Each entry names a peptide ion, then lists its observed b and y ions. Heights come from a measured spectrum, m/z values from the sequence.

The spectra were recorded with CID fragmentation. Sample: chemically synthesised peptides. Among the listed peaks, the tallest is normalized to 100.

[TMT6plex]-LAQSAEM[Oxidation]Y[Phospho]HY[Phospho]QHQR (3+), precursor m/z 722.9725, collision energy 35
303.178 4 y2
343.254 2 b1
406.166 1 y5(2+)
414.291 2 b2
440.236 5 y3
474.695 6 y6(2+)
542.350 5 b3
568.295 6 y4
596.210 6 y7(2+)
629.382 9 b4
669.728 100 y8(2+)
678.796 14 b9(2+)
700.419 14 b5
769.768 2 y10(2+)
800.311 5 b10(2+)
811.325 8 y5
813.284 2 y11(2+)
829.462 13 b6
864.341 8 b11(2+)
912.832 3 y13(2+)
932.870 5 b12(2+)
948.384 4 y6
976.497 3 b7
996.899 5 b13(2+)
1191.413 1 y7
1219.527 2 b8

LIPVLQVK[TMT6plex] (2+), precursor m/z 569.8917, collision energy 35
227.175 2 b2
376.276 15 y1
408.281 1 y5(2+)
456.808 100 y6(2+)
475.344 5 y2
536.381 1 b5
603.403 3 y3
664.439 2 b6
716.487 2 y4
763.508 10 b7
912.608 2 y6

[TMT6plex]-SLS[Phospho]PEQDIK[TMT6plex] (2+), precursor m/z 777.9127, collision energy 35
317.202 6 b1
376.276 14 y1
430.286 6 b2
489.360 49 y2
597.285 3 b3
604.387 8 y3
732.445 12 y4
823.380 6 b5
951.439 5 b6
958.541 100 y6
1066.466 23 b7
1125.539 2 y7
1179.550 7 b8
1238.623 2 y8

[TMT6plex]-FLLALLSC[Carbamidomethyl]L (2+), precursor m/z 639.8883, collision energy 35
292.133 19 y2
377.239 3 b1
379.165 49 y3
490.323 5 b2
492.249 31 y4
603.407 8 b3
605.333 15 y5
674.444 15 b4
676.370 7 y6
787.528 48 b5
789.454 3 y7
900.612 100 b6
902.538 4 y8
987.644 35 b7

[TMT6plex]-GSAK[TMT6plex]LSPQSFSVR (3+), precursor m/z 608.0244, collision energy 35
175.119 4 y1
274.187 2 y2
361.219 2 y3
374.224 2 b2
401.763 18 b4(2+)
410.719 2 y7(2+)
445.261 4 b3
458.305 37 b5(2+)
501.821 100 b6(2+)
508.288 2 y4
510.777 2 y9(2+)
550.347 4 b7(2+)
595.320 8 y5
614.377 24 b8(2+)
657.893 16 b9(2+)
689.406 4 y10(2+)
723.378 12 y6
724.925 8 y11(2+)
731.427 10 b10(2+)
768.441 6 y12(2+)
774.943 43 b11(2+)
802.519 6 b4
820.431 37 y7
824.477 33 b12(2+)
907.463 14 y8
915.603 2 b5
1002.635 4 b6
1020.547 6 y9

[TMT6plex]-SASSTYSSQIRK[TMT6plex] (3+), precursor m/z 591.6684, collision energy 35
188.642 4 y1(2+)
317.202 21 b1
323.234 12 y3(2+)
376.276 75 y1
387.263 8 y4(2+)
388.239 17 b2
430.779 17 y5(2+)
474.295 17 y6(2+)
475.271 21 b3
532.377 8 y2
555.827 29 y7(2+)
562.303 17 b4
606.351 12 y8(2+)
645.461 38 y3
649.867 21 y9(2+)
663.351 67 b5
693.383 71 y10(2+)
699.365 33 b11(2+)
728.901 100 y11(2+)
773.519 38 y4
826.414 42 b6
860.552 4 y5
913.446 29 b7
947.584 8 y6
1000.478 8 b8
1110.647 8 y7
1128.537 12 b9
1241.621 4 b10

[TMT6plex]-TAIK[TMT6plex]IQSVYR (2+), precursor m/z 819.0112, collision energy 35
331.218 29 b1
338.182 12 y2
383.216 1 y6(2+)
402.255 38 b2
437.251 23 y3
493.344 13 b5(2+)
515.339 30 b3
524.283 31 y4
557.373 48 b6(2+)
561.845 19 y7(2+)
600.889 77 b7(2+)
618.387 18 y8(2+)
650.424 94 b8(2+)
652.341 38 y5
653.906 41 y9(2+)
731.955 100 b9(2+)
765.425 64 y6
872.597 68 b4
985.681 38 b5
1113.740 40 b6
1122.683 79 y7
1200.772 18 b7
1235.767 39 y8
1299.840 25 b8
1306.804 75 y9
1462.903 69 b9

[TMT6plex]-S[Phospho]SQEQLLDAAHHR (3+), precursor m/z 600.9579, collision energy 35
175.119 14 y1
225.122 11 y3(2+)
260.641 4 y4(2+)
296.159 29 y5(2+)
312.178 34 y2
353.673 14 y6(2+)
397.169 8 b1
410.215 27 y7(2+)
449.237 40 y3
466.757 7 y8(2+)
484.201 7 b2
520.274 65 y4
530.786 17 y9(2+)
591.311 67 y5
595.307 85 y10(2+)
612.259 25 b3
659.337 2 y11(2+)
702.853 19 y12(2+)
706.338 100 y6
741.302 21 b4
745.348 52 b11(2+)
813.877 57 b12(2+)
819.422 53 y7
869.360 66 b5
932.506 14 y8
982.444 30 b6
1095.528 6 b7
1210.555 8 b8
1281.593 2 b9
1352.630 7 b10
1489.689 1 b11

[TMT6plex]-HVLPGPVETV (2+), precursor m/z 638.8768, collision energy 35
219.134 1 y2
348.177 2 y3
367.229 4 b1
415.758 2 b6(2+)
465.292 16 b7(2+)
466.298 14 b2
529.813 40 b8(2+)
544.298 4 y5
579.382 100 b3
580.337 41 b9(2+)
601.319 2 y6
676.434 2 b4
698.372 73 y7
733.456 7 b5
811.456 11 y8
929.577 15 b7
1058.620 6 b8

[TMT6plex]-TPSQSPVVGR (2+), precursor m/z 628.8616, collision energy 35
232.140 1 y2
331.218 28 b1
515.303 2 b3
527.330 6 y5
614.362 7 y6
643.361 4 b4
730.393 9 b5
742.421 2 y7
829.453 4 y8
926.514 100 b7
1025.583 5 b8
1082.604 6 b9

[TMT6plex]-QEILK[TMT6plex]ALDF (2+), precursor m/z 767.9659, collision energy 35
358.229 3 b1
487.271 7 b2
535.852 15 b5(2+)
571.371 18 b6(2+)
600.355 5 b3
627.913 13 b7(2+)
685.426 100 b8(2+)
713.440 4 b4
822.492 4 y5
935.576 4 y6
1048.660 5 y7
1177.703 4 y8

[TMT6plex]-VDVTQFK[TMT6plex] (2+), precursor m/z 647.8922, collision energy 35
329.239 17 b1
376.276 22 y1
444.266 100 b2
523.344 26 y2
543.334 26 b3
651.403 2 y3
752.450 43 y4
772.440 14 b5
851.519 70 y5
919.509 15 b6
966.546 40 y6

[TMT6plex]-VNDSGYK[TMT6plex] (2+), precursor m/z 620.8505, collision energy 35
329.239 13 b1
376.276 17 y1
399.713 1 y5(2+)
443.282 8 b2
539.339 6 y2
558.308 100 b3
596.361 11 y3
645.341 6 b4
683.393 99 y4
702.362 4 b5
798.419 8 y5
865.425 8 b6
912.462 26 y6